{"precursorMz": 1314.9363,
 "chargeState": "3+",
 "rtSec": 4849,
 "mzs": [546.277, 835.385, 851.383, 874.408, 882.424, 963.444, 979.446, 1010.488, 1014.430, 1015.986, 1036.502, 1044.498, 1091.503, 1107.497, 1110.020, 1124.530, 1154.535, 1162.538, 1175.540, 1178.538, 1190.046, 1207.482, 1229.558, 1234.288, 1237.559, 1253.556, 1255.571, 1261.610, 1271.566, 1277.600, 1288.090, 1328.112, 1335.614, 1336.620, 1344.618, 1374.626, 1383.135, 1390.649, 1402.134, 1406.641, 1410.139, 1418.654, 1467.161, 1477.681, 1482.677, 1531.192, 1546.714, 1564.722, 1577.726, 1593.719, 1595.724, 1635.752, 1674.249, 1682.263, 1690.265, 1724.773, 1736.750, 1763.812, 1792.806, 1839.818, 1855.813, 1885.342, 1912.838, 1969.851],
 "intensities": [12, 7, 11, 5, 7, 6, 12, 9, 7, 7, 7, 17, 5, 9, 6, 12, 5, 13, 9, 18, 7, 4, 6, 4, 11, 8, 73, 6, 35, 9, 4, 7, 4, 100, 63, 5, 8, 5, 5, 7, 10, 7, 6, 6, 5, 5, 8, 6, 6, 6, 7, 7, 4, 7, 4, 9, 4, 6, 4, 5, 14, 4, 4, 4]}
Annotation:
mz,ion
546.277,y4
851.383,y7 +GTM(+15.99)
979.446,y8 +Q
1107.497,y9 +Q
1178.538,y10 +A
1277.600,y11 +V
1406.641,y12 +E
1477.681,y13 +A
1564.722,y14 +S
1635.752,y15 +A
1763.812,y16 +Q
1015.986,y19²⁺ +GPI
1044.498,y20²⁺ +G
1110.020,y21²⁺ +M
1175.540,y22²⁺ +M
1288.090,y24²⁺ +PQ
1336.620,y25²⁺ +P
1410.139,y26²⁺ +M(+15.99)
1467.161,y27²⁺ +N
1531.192,y28²⁺ +Q
1674.249,y31²⁺ +SAQ
882.424,b10
1010.488,b11 +Q
1124.530,b12 +N
1271.566,b13 +M(+15.99)
1593.719,b16 +PPQ
1724.773,b17 +M
1855.813,b18 +M
1912.838,b19 +G
1969.851,b20 +G
1546.714,y14-H2O
1328.112,y25-NH3²⁺
1253.556,b13-H2O
Peptide candidates:
- VSAPPGSSAQQNM(+15.99)PPQMMGGPIQASAEVAQQGTM(+15.99)WQGR | 95%
Theoretical neutral mass: 3941.7917 Da; Precursor error: -1.2 ppm; Cleavages seen: 22 of 37; Taxon: Mus musculus; Observed mass: 3941.787 Da; Stretches of unproven order: V1-S7, S8-Q10, P15-Q16, P21-I22, G32-M34, W35-R38

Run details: The sample derives from Mus musculus. The sample: strain: mouse embryonic stem cells; material: nuclear extract; treatment: DSSO cross-linking; extract: anti-ARID1A immunoprecipitation, high-pH reversed-phase fractionated. Proteins were proteolysed with trypsin. Mass spectrometer: Orbitrap Fusion Lumos. Fragmentation method: CID.